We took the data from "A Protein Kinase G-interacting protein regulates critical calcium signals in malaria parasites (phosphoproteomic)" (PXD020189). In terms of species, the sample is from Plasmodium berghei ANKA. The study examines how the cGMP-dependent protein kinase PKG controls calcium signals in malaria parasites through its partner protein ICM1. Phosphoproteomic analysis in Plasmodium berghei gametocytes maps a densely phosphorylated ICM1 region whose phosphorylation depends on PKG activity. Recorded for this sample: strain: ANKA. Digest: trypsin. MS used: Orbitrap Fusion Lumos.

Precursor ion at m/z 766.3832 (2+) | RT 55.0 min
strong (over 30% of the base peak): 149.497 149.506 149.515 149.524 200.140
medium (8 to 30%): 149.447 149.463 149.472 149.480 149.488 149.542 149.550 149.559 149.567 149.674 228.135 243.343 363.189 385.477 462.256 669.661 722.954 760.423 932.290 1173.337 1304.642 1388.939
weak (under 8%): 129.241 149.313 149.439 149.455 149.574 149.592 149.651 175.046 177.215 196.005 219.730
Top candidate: NIDSDNLNALVSEK, very likely, 90%
Molecular formula: C63H106N18O26
Monoisotopic mass: 1530.7526 Da
Precursor mass error: -0.5 ppm
Intensity explained: 21%
Protein match: GYF domain-containing protein (PBANKA_0103300, A0A509AA93)
Taxon: Plasmodium berghei
Neutral mass: 1530.752 Da
Annotation:
200.140 a2
228.135 b2
363.189 y3
462.256 y4
760.423 y7
1304.642 y12